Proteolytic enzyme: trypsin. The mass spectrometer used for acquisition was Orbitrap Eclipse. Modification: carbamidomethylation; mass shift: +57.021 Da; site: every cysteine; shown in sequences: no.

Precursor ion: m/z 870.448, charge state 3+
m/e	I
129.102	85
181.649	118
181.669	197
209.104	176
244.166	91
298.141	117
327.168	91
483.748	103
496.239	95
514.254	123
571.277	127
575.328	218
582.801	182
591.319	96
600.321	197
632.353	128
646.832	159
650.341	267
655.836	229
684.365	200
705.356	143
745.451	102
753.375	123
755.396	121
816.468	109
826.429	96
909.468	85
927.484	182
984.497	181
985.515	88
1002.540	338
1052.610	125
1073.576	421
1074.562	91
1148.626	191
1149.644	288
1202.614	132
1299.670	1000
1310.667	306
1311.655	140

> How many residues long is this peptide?
Peptide length = 26 residues.

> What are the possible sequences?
{"HAAGPHIAATGPTQPEAGEAILTGWR": "99%"}

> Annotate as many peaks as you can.
1299.670: y12+
1073.576: y10+
1002.540: y9+
1310.667: b14+
650.341: y12++
655.836: b14++
684.365: b7+
927.484: b10+
582.801: b13-H2O++
984.497: b11+
209.104: b2+
646.832: b14-H2O++
705.356: y13-H2O++
1202.614: y11+
632.353: y5+
571.277: b6+
755.396: b8+
298.141: internal-PEA
816.468: y7+
483.748: b11-H2O++
826.429: b9+
327.168: internal-PTQ
985.515: y9-NH3+
909.468: b10-H2O+

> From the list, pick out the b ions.
b2, b6, b7, b8, b9, b10, b11 and b14.

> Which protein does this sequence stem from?
NADH-quinone oxidoreductase subunit G (nuoG, P9WIV9), residues 687 to 712.

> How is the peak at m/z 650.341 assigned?
The ion observed at m/z 650.341 is y12++. It represents the last 12 residues (PEAGEAILTGWR), charge 2+.